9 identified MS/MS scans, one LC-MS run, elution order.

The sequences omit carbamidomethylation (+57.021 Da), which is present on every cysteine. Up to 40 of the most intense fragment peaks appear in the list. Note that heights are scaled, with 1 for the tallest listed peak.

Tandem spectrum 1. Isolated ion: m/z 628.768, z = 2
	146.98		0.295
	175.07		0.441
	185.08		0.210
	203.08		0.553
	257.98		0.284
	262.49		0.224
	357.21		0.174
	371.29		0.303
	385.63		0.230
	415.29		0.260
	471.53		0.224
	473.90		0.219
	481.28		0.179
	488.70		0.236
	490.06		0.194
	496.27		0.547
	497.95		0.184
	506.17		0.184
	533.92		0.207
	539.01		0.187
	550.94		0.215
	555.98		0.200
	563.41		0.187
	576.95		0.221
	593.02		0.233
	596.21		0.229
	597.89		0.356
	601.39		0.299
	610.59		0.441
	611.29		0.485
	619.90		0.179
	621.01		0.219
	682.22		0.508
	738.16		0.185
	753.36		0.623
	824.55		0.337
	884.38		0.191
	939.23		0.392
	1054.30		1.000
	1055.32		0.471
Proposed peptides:
1. TTDDAAGEAYDK - very high, 99%
Calculated monoisotopic mass: 1255.5204 Da | Cleavages seen: 7 of 11 | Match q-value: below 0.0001
Ion assignments: 146.98 -> y1, 175.07 -> a2, 185.08 -> b2-18, 203.08 -> b2, 415.29 -> b4-18, 496.27 -> y4, 619.90 -> p-18^2+, 682.22 -> y6, 753.36 -> y7, 824.55 -> y8, 939.23 -> y9, 1054.30 -> y10, 1055.32 -> y10 iso1

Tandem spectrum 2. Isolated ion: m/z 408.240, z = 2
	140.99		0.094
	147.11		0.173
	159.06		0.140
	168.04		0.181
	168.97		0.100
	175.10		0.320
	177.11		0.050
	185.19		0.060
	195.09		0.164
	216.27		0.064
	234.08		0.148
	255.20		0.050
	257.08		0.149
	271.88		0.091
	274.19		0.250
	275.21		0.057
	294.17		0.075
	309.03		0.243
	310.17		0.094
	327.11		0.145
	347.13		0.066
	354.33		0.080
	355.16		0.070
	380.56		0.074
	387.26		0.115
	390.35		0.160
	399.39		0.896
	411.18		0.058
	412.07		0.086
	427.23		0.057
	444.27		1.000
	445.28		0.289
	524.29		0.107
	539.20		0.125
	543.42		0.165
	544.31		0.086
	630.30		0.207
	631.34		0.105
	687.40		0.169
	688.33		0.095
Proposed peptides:
1. QGSVGIVR - very high, 99%
Calculated monoisotopic mass: 814.4661 Da | Cleavages seen: 7 of 7 | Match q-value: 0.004
Ion assignments: 168.04 -> b2-18, 175.10 -> y1, 255.20 -> b3-18, 274.19 -> y2, 387.26 -> y3, 399.39 -> p-18^2+, 411.18 -> b5-18, 412.07 -> b5-17, 427.23 -> y4-17, 444.27 -> y4, 445.28 -> y4 iso1, 524.29 -> b6-18, 543.42 -> y5, 630.30 -> y6, 631.34 -> y6 iso1, 687.40 -> y7, 688.33 -> y7 iso1

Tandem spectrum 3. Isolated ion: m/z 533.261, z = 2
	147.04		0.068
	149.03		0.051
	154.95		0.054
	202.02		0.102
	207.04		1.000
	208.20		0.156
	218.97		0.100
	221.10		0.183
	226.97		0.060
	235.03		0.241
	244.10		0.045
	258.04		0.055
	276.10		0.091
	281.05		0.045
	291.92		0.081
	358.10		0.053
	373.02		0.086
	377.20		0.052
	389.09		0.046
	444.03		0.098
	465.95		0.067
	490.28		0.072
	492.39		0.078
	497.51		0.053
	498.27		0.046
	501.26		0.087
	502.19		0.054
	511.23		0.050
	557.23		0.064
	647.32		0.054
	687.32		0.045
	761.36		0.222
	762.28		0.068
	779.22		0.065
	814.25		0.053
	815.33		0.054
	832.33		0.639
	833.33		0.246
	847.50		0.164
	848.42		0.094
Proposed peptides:
1. AM[Oxidation]EEVLTEK - high, 90%
Calculated monoisotopic mass: 1064.5060 Da | Cleavages seen: 5 of 8 | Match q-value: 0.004
Ion assignments: 147.04 -> y1, 202.02 -> b2-17, 218.97 -> b2, 258.04 -> y2-18, 276.10 -> y2, 377.20 -> y3, 490.28 -> y4, 847.50 -> y7, 848.42 -> y7 iso1

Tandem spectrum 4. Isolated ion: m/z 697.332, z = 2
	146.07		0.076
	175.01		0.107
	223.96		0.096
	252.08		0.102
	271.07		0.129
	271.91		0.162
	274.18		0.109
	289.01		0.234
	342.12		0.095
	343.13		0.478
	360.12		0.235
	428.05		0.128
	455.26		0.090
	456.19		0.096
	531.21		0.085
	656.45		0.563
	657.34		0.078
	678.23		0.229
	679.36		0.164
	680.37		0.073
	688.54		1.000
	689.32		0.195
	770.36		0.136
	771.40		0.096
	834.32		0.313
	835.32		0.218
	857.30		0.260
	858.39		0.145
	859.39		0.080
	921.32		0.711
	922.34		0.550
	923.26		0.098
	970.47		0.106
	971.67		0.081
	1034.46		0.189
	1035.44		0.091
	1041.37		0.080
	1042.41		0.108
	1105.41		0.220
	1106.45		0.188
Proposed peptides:
1. QCALSGVM[Oxidation]QEVR - very high, 99%
Calculated monoisotopic mass: 1392.6490 Da | Cleavages seen: 8 of 11 | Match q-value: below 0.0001
Ion assignments: 175.01 -> y1, 271.07 -> b2-18, 271.91 -> b2-17, 274.18 -> y2, 289.01 -> b2, 342.12 -> b3-18, 343.13 -> b3-17, 360.12 -> b3, 455.26 -> b4-18, 456.19 -> b4-17, 531.21 -> y4, 678.23 -> y5, 688.54 -> p-18^2+, 834.32 -> y7, 835.32 -> y7 iso1, 921.32 -> y8, 1034.46 -> y9, 1035.44 -> y9 iso1, 1105.41 -> y10, 1106.45 -> y10 iso1

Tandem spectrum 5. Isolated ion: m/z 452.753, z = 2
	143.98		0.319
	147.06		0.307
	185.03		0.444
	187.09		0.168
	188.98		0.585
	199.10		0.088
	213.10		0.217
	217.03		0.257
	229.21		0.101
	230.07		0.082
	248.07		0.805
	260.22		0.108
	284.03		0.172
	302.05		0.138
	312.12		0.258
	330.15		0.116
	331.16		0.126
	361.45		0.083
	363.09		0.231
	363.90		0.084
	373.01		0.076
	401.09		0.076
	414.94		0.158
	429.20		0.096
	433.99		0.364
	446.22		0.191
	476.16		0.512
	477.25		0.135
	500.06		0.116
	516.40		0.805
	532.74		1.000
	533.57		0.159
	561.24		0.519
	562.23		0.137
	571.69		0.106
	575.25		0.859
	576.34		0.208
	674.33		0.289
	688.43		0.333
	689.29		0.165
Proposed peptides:
1. DTIVLDTK - very high, 99%
Calculated monoisotopic mass: 903.4913 Da | Cleavages seen: 6 of 7 | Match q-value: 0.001
Ion assignments: 147.06 -> y1, 188.98 -> a2, 217.03 -> b2, 248.07 -> y2, 302.05 -> a3, 312.12 -> b3-18, 330.15 -> b3, 363.09 -> y3, 401.09 -> a4, 429.20 -> b4, 476.16 -> y4, 477.25 -> y4 iso1, 575.25 -> y5, 576.34 -> y5 iso1, 688.43 -> y6, 689.29 -> y6 iso1

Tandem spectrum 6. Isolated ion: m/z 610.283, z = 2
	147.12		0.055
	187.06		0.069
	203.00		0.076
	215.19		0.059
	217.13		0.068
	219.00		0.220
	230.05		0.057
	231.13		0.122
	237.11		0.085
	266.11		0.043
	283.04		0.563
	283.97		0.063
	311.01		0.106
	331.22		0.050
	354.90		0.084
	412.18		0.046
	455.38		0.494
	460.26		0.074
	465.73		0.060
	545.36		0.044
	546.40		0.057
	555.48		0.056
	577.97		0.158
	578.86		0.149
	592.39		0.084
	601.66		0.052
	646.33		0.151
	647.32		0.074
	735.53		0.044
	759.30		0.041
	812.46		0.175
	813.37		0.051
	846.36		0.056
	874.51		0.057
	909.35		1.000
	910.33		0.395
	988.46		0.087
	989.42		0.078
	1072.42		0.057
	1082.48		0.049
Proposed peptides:
1. M[Oxidation]YPGYAQAFR - high, 90%
Calculated monoisotopic mass: 1218.5492 Da | Cleavages seen: 4 of 9 | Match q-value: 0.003
Ion assignments: 283.04 -> a2, 311.01 -> b2, 455.38 -> y8^2+, 592.39 -> y5, 812.46 -> y7, 813.37 -> y7 iso1, 909.35 -> y8, 910.33 -> y8 iso1, 1072.42 -> y9

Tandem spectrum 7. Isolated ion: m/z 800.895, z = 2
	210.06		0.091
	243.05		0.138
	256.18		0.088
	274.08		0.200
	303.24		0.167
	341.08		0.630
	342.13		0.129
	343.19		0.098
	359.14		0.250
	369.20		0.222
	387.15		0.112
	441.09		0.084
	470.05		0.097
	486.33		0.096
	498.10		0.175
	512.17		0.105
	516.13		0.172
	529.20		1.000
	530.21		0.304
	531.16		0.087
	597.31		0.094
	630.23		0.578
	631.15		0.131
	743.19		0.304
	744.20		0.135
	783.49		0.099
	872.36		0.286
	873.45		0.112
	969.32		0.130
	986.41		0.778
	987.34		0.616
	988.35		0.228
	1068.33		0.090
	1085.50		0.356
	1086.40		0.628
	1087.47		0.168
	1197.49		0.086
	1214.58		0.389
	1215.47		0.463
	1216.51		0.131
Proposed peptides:
1. ESGIEVNELTPEQR - very high, 99%
Calculated monoisotopic mass: 1599.7740 Da | Cleavages seen: 9 of 13 | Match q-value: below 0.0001
Ion assignments: 274.08 -> b3, 303.24 -> y2, 359.14 -> a4, 369.20 -> b4-18, 387.15 -> b4, 498.10 -> b5-18, 512.17 -> y4-17, 516.13 -> b5, 529.20 -> y4, 530.21 -> y4 iso1, 597.31 -> b6-18, 630.23 -> y5, 631.15 -> y5 iso1, 743.19 -> y6, 744.20 -> y6 iso1, 872.36 -> y7, 873.45 -> y7 iso1, 969.32 -> y8-17, 986.41 -> y8, 987.34 -> y8 iso1, 1085.50 -> y9, 1197.49 -> y10-17, 1214.58 -> y10

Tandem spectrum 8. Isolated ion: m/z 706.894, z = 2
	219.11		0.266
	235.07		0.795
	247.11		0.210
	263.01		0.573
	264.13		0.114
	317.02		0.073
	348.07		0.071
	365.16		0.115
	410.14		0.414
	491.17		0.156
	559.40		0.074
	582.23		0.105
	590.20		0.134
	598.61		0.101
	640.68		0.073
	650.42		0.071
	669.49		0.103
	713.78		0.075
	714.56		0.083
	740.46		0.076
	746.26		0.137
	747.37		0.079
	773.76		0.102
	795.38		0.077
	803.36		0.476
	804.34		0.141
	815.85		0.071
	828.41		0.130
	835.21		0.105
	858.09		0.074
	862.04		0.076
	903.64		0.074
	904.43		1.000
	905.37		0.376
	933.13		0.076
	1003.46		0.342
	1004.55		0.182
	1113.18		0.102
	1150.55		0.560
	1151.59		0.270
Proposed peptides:
1. YVFVTGGVVSSLGK - very high, 99%
Calculated monoisotopic mass: 1411.7711 Da | Cleavages seen: 7 of 13 | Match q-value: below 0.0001
Ion assignments: 235.07 -> a2, 263.01 -> b2, 317.02 -> y3, 410.14 -> b3, 491.17 -> y5 or b4-18, 582.23 -> a5, 590.20 -> y6, 746.26 -> y8, 747.37 -> y8 iso1, 795.38 -> a8, 803.36 -> y9, 804.34 -> y9 iso1, 904.43 -> y10, 905.37 -> y10 iso1, 1003.46 -> y11, 1004.55 -> y11 iso1, 1150.55 -> y12, 1151.59 -> y12 iso1

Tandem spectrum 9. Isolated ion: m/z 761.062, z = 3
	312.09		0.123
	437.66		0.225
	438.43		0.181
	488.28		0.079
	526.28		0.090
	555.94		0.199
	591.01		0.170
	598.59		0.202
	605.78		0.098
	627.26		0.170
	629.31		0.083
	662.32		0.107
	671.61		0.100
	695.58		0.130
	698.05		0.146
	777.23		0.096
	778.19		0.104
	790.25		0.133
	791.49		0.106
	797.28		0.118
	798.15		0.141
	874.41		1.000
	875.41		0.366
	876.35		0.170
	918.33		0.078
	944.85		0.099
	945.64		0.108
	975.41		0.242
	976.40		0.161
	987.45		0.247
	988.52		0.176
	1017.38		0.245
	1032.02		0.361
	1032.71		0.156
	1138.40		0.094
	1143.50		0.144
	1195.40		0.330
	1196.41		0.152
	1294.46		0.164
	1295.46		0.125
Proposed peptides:
1. TGHLFAYQGYGVIPDVMTLAK - very high, 99%
Calculated monoisotopic mass: 2280.1613 Da | Cleavages seen: 11 of 20 | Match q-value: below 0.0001
Ion assignments: 437.66 -> y8^2+, 488.28 -> b9^2+, 598.59 -> b11^2+, 627.26 -> b6, 662.32 -> y6, 777.23 -> y7, 790.25 -> b7, 874.41 -> y8, 875.41 -> y8 iso1, 918.33 -> b8, 975.41 -> b9, 976.40 -> b9 iso1, 987.45 -> y9, 988.52 -> y9 iso1, 1032.02 -> b19^2+, 1138.40 -> b10, 1143.50 -> y11, 1195.40 -> b11, 1196.41 -> b11 iso1, 1294.46 -> b12, 1295.46 -> b12 iso1

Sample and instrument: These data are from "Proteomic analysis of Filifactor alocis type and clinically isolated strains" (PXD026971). The sample was obtained from Filifactor alocis. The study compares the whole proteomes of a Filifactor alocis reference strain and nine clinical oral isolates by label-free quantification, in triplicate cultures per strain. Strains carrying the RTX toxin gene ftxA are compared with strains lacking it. Sample details: material: cells; medium: fastidious anaerobe agar; time: 3 days; extract: tryptic digest (PreOmics iST). The protease used was trypsin. Instrument: Orbitrap Fusion (fragmentation by HCD). The fragment scans are low resolution (about ±0.5 m/z).